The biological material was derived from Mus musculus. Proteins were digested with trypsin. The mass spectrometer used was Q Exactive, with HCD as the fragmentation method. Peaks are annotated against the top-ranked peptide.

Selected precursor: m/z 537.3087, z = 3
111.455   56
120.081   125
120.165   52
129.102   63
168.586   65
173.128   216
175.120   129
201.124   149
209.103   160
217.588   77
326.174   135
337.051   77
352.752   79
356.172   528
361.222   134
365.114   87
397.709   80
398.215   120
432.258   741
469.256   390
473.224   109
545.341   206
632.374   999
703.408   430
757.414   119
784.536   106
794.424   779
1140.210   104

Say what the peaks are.
m/z 175.120: y1
m/z 361.222: y3
m/z 432.258: y4
m/z 545.341: y5
m/z 632.374: y6
m/z 703.408: y7
m/z 209.103: b2
m/z 356.172: b3
m/z 469.256: b4
m/z 794.424: b7
m/z 173.128: internal SL-CO
m/z 201.124: internal SL
m/z 326.174: internal PLD
m/z 120.081: F immonium

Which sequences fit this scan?
1) AHFLPLDLASLASVR - 99%